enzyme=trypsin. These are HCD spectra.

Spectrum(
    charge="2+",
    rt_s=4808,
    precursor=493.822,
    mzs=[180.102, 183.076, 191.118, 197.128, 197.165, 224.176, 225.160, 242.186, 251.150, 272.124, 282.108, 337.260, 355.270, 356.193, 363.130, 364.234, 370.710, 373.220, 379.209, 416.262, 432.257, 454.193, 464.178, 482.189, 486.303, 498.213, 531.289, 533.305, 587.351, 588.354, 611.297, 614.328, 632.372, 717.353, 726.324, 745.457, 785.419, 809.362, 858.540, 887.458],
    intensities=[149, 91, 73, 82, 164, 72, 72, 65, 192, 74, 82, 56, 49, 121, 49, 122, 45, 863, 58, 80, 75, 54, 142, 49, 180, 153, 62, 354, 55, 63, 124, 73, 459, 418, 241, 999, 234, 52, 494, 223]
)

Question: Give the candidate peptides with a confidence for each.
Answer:
* KLLVTTVGR (0.99)

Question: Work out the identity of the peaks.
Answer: 224.176 [b2-H2O], 225.160 [b2-NH3], 242.186 [b2], 337.260 [b3-H2O], 355.270 [b3], 432.257 [y4], 533.305 [y5], 632.372 [y6], 745.457 [y7], 858.540 [y8]

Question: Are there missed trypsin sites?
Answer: The missed-cleavage count is 1, with no cut after K1.

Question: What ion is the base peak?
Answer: The m/z 745.457 peak is y7, meaning the last 7 residues (LVTTVGR), charge 1+.